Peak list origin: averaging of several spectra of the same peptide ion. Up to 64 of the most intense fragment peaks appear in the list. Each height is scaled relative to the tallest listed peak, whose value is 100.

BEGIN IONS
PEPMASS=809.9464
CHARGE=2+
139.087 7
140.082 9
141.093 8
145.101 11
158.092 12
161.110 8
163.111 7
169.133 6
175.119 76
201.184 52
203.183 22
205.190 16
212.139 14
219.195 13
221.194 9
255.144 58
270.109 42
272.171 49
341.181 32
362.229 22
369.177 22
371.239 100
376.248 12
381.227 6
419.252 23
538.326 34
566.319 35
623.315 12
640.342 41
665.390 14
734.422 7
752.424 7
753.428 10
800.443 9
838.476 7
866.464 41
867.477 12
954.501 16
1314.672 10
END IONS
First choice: [iTRAQ8plex]-GGFVSNLPGDVPR
Confidence: 50%
Other contenders: [iTRAQ8plex]-GGFVSNIPGDVPR (prob. 50%)
The sequence fits with Ile and with Leu.
Interpreted peaks, taking the likeliest candidate: y3 (371.239); y1 (175.119); y2-NH3 (255.144); y2 (272.171); int(PGD) (270.109); y6 (640.342); b6 (866.464); b3 (566.319); a3 (538.326); b2 (419.252); int(PGDV) (369.177); b1 (362.229); y9 (954.501); b4 (665.390); y8 (867.477); y1-NH3 (158.092); y6-NH3 (623.315); y7 (753.428); b5-H2O (734.422); b5 (752.424); a6 (838.476)

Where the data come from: The biological source of the sample is Arabidopsis thaliana. The method of fragmentation was HCD.